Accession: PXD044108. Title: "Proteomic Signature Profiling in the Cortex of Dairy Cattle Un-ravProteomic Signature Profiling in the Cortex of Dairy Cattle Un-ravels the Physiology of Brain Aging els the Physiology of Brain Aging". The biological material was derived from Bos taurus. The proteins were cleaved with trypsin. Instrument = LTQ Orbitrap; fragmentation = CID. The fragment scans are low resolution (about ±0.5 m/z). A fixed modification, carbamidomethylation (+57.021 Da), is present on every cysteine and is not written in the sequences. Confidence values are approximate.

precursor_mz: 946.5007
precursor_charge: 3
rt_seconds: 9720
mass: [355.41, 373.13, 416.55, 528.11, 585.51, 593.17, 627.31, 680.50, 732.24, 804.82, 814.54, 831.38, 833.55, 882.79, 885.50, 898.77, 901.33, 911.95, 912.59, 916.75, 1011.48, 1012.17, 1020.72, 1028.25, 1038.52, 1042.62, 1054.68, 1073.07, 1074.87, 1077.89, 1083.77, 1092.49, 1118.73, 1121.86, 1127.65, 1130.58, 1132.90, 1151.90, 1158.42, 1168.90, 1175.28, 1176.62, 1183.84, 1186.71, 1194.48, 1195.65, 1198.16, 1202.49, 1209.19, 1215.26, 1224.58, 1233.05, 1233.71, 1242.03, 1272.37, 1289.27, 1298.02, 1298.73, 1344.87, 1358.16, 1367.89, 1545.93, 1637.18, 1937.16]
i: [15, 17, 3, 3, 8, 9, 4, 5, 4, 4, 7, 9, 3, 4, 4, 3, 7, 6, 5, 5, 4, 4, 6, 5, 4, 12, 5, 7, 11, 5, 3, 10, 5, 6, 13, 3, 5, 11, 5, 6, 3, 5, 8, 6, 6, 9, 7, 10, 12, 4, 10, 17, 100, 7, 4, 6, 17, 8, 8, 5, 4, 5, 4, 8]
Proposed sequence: ERLEQLFELADQYQYQVVLVEPK (confidence 0.99)
Elemental formula: C130H201N31O40 | Backbone bonds with an ion: 9 of 22 | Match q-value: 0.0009 | Protein: 2',3'-cyclic-nucleotide 3'-phosphodiesterase (CNP, P06623) | Organism: Bos taurus
Assigned peaks: {"355.41": "y3-H2O+", "373.13": "y3+", "585.51": "y5+", "882.79": "b14++", "916.75": "b7+", "1028.25": "b16++", "1074.87": "y9+", "1077.89": "b17++", "1183.84": "b19++", "1233.05": "b20++", "1298.02": "b21++", "1344.87": "b11+"}